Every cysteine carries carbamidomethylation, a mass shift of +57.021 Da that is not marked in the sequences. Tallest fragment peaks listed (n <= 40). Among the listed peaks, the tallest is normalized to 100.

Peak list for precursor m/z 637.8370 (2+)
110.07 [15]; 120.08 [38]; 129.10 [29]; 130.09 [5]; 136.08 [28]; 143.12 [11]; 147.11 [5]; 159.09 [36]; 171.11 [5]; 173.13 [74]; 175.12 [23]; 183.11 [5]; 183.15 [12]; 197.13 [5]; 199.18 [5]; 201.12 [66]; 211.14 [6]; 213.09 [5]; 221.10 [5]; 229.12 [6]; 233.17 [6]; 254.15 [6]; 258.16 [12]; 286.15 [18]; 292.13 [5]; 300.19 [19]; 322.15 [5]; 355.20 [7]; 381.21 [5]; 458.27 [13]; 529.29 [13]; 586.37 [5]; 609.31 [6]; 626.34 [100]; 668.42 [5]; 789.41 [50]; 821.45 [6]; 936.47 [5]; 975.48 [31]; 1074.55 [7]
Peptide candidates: {"SIVWYPPWAR": "99%"}
Mods: none | Formula: C64H87N15O13 | Theoretical neutral mass: 1273.6608 Da | Precursor mass error: -1.0 ppm | Protein: Armadillo repeat-containing X-linked protein 3 (ARMCX3, Q9UH62) | Position in protein: 72-81 | Measured neutral mass: 1273.659 Da
Annotated peaks: y1 +R 175.12; y4 +PWA 529.29; y5 +P 626.34; y6 +Y 789.41; y7 +W 975.48; y8 +V 1074.55; b2 +SI 201.12; b3 +V 300.19; y5-NH3 609.31; b2-H2O 183.11; a2 173.13; internal VW-CO 258.16; internal VW 286.15; immonium Y 136.08; immonium W 159.09

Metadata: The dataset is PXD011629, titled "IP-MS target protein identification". The sample: material: SDS-PAGE gel band of immunoprecipitate; treatment: immunoprecipitation with monoclonal antibody; extract: antibody pull-down, in-gel digest. The proteins had been digested by trypsin. Fragmentation mode: HCD.